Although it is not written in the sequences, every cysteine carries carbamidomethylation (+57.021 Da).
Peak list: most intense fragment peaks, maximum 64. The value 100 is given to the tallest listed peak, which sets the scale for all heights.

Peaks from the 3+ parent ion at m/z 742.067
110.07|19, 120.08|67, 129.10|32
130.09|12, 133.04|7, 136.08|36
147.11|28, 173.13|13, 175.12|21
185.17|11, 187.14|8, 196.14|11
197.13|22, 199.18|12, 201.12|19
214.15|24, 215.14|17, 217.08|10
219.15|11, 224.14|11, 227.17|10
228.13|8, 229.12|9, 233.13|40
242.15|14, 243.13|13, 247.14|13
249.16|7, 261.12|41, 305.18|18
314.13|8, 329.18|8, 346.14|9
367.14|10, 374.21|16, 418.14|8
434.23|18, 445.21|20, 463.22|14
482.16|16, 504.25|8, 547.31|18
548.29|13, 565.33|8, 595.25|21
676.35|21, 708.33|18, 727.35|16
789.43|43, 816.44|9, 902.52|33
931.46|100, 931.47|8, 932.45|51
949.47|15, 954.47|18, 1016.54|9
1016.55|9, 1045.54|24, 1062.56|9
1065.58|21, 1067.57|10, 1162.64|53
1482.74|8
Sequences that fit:
- QLILDHNDIPYILELEGTK (confidence 99%)
Calculated mass: 2223.1787 Da | Share of listed intensity explained: 66% | Backbone bonds with an ion: 11 of 18 | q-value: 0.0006 | Precursor neutral mass: 2223.179 Da | Stretches of unproven order: Q1-L2, I3-D8, G17-T18
Marked peaks:
110.07|19 immonium H, 120.08|67 ?, 129.10|32 y1-H2O
130.09|12 y1-NH3, 133.04|7 ?, 136.08|36 immonium Y
147.11|28 y1, 173.13|13 ?, 175.12|21 ?
185.17|11 ?, 187.14|8 ?, 196.14|11 ?
197.13|22 ?, 199.18|12 int LI-CO, 201.12|19 int LD-CO
214.15|24 a2, 215.14|17 int LE-CO, 217.08|10 ?
219.15|11 ?, 224.14|11 b2-H2O, 227.17|10 int LI
228.13|8 ?, 229.12|9 int LD, 233.13|40 int PY-CO
242.15|14 b2, 243.13|13 int LE, 247.14|13 ?
249.16|7 ?, 261.12|41 int PY, 305.18|18 y3
314.13|8 ?, 329.18|8 ?, 346.14|9 ?
367.14|10 int DHN, 374.21|16 int IPY, 418.14|8 ?
434.23|18 y4, 445.21|20 ?, 463.22|14 ?
482.16|16 int DHND, 504.25|8 ?, 547.31|18 y5
548.29|13 ?, 565.33|8 b5-H2O, 595.25|21 ?
676.35|21 y6, 708.33|18 ?, 727.35|16 ?
789.43|43 y7, 816.44|9 b7-H2O, 902.52|33 y8
931.46|100 b8-H2O, 931.47|8 ?, 932.45|51 b8-NH3
949.47|15 b8, 954.47|18 ?, 1016.54|9 ?
1016.55|9 ?, 1045.54|24 b9-NH3, 1062.56|9 b9
1065.58|21 y9, 1067.57|10 ?, 1162.64|53 y10
1482.74|8 ?

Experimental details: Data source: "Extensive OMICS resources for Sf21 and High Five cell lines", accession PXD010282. Species in the dataset: Spodoptera frugiperda and Trichoplusia ni. The sample: strain: Sf21; material: cells; extract: tryptic peptides, high pH reversed-phase prefractionated; method: MaxQuant Andromeda peak list, HCD FTMS. The proteins had been digested by trypsin. Note that fragments of known charge are reported as if singly charged.